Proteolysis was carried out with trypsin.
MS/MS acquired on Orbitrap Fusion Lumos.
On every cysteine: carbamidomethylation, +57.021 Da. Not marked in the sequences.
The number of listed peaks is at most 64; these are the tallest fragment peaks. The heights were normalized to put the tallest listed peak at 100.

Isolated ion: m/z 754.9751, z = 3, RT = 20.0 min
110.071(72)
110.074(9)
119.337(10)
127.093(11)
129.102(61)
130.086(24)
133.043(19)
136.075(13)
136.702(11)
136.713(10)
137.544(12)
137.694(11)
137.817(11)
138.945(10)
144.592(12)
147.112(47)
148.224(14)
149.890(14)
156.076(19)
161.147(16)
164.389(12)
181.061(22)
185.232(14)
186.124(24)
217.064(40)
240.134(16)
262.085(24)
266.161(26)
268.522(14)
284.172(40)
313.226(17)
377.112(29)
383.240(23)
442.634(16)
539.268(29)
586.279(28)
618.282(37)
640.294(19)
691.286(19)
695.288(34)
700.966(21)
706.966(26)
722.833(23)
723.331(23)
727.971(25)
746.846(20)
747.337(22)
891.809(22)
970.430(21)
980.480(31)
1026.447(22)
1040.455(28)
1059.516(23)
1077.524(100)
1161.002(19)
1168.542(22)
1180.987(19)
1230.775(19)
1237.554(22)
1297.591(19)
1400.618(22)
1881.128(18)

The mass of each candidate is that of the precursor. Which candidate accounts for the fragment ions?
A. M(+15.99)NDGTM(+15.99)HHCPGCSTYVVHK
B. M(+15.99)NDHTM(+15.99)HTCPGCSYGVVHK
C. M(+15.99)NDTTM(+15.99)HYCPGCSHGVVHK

Candidate C. Per candidate, the matched b and y ions number 6 for A, 5 for B and 10 for C.

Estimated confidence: confident, 99%
Fragment matches:
110.07: imm(H)
129.10: y1-H2O
130.09: y1-NH3
133.04: imm(C(cam))
136.08: imm(Y)
147.11: y1
262.09: b2
266.16: y2-H2O
284.17: y2
377.11: b3
383.24: y3
539.27: y10 2+
980.48: y9
1059.52: y10-H2O
1077.52: y10
1237.55: y11
1400.62: y12